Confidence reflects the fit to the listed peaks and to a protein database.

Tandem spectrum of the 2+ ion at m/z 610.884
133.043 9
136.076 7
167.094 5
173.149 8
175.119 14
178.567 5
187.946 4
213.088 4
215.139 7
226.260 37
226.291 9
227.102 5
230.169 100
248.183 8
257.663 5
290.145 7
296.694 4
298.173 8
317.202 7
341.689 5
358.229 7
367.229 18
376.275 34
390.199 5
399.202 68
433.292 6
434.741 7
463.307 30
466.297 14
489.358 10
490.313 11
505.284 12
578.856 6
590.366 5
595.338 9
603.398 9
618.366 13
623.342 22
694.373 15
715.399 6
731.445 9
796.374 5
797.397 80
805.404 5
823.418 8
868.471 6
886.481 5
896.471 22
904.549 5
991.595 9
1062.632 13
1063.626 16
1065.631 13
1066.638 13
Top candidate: [TMT6plex]-SSTLINK[TMT6plex] (fairly confident)
Modifications: a TMT 6/10/11-plex tag on the N-terminus and a TMT 6/10/11-plex tag on K7
Formula: C48[13C]8H99N11[15N]2O16
Theoretical neutral mass: 1219.7542 Da
Intensity explained: 26%
Source protein: Kinetochore-associated protein 1 (KNTC1, P50748)
Observed mass: 1219.753 Da
Labelled peaks: 230.169 cleaved tag | 317.202 b1+ | 376.275 y1+ | 490.313 y2+ | 505.284 b3+ | 590.366 a4+ | 603.398 y3+ | 618.366 b4+ | 731.445 b5+ | 904.549 y6+

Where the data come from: The sample material stems from Homo sapiens. Sample details: strain: SaOS-2; material: osteosarcoma cells; tmt mix: MST4 overexpression and empty vector control, three replicates each. The sample was digested using trypsin. Note that the data were acquired on Orbitrap Fusion with HCD fragmentation.